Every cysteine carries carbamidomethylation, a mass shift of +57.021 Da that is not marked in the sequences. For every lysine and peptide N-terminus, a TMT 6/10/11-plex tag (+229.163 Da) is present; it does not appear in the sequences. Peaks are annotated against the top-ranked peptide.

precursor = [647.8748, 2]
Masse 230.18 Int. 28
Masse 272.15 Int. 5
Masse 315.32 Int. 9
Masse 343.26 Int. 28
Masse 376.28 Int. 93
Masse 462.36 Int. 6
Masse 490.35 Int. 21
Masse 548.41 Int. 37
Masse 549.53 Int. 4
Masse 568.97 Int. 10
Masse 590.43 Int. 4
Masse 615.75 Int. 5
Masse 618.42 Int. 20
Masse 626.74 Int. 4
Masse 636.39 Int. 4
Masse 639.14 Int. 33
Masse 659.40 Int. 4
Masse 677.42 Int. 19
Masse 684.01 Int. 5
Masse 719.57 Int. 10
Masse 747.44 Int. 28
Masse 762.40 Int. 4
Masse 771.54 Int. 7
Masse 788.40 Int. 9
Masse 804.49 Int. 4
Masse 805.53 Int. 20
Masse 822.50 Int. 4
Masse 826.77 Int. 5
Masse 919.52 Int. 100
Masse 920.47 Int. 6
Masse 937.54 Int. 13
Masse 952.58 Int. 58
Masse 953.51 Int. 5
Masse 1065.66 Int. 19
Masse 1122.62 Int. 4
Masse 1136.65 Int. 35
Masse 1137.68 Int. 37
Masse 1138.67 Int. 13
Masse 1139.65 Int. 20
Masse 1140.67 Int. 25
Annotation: y(1) (376.28) | y(3) (548.41) | y(4) (677.42) | y(5) (805.53) | y(6) (952.58) | b(1) (343.26) | b(2) (490.35) | b(3) (618.42) | b(4) (747.44) | b(5) (804.49) | b(6) (919.52) | y(4)-H2O (659.40) | y(5)-NH3 (788.40) | a(1) (315.32) | a(2) (462.36) | a(3) (590.43) | prec-H2O^2 (639.14) | y(3) M+1 (549.53) | b(6) M+1 (920.47) | y(6) M+1 (953.51)
Candidate peptides:
- LFQEGDK [confident, 99%]
Mods: only the fixed ones | Formula: C53[13C]8H97N11[15N]2O17 | Intensity explained: 66% | Bond coverage: 6 of 6 | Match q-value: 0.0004 | From protein: cGMP-inhibited 3',5'-cyclic phosphodiesterase 3B (PDE3B, Q13370) | Protein positions: 633-639 | Species: Homo sapiens | Order not shown by the fragments: none

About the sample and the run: The sample material stems from Homo sapiens. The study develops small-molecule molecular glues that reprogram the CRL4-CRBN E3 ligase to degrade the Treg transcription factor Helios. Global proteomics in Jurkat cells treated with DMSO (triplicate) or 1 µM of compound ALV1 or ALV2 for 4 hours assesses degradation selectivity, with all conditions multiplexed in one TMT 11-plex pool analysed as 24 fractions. Experimental condition: run type: fraction series; strain: Jurkat; material: cells; health: T-cell acute lymphoblastic leukemia cell line; time: 4 hours; tmt channels: vehicle (DMSO) x3, ALV1 1 µM, ALV2 1 µM; fraction: 10. The proteins had been digested by trypsin. Spectra were recorded on Orbitrap Fusion Lumos using CID fragmentation. Expect fragment mass errors of up to 0.5 m/z.